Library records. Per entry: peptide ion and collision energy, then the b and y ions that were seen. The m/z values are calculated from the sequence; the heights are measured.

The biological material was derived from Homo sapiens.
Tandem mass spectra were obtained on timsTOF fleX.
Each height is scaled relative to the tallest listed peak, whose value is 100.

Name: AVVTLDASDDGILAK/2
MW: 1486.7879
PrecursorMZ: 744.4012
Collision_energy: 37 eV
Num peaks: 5
889.463 18 y9
987.463 35 b10
1004.490 100 y10
1117.573 84 y11
1218.621 79 y12

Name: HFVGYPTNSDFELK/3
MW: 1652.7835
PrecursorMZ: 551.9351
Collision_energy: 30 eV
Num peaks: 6
502.235 66 b9^2
701.341 96 b6
738.367 56 y6
852.410 100 y7
916.431 52 b8
953.457 62 y8

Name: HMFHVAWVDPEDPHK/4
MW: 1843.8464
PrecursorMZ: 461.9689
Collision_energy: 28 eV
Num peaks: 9
597.283 88 y10^2
675.308 58 b11^2
722.347 21 y6
781.348 100 b13^2
837.374 96 y7
909.419 90 b7
936.442 58 y8
1008.487 54 b8
1429.686 19 y12

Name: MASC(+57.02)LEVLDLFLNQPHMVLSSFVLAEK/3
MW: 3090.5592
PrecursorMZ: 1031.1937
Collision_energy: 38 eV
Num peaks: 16
791.343 6 b7
793.424 23 y14^2
850.445 42 y15^2
904.427 18 b8
906.987 31 y16^2
980.522 100 y17^2
993.562 14 y9
1019.454 32 b9
1037.064 32 y18^2
1092.630 6 y10
1094.577 61 y19^2
1106.552 37 b19^2
1132.538 17 b10
1151.119 8 y20^2
1200.653 29 y21^2
1279.606 35 b11

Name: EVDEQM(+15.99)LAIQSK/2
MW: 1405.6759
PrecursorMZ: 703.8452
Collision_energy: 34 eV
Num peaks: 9
473.188 57 b4
806.444 73 y7
861.366 84 b7
932.403 80 b8
934.503 80 y8
1045.487 49 b9
1063.545 98 y9
1173.546 100 b10
1178.572 98 y10

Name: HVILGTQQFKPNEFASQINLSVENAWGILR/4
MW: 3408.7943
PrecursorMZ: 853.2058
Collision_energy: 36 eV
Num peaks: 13
899.468 83 b16^2
958.510 39 y8
959.513 12 y17^2
963.497 45 b17^2
1020.039 29 b18^2
1024.557 45 b9
1057.579 72 y9
1077.061 70 b19^2
1081.055 38 y19^2
1144.611 56 y10
1152.652 11 b10
1177.119 100 b21^2
1226.653 29 b22^2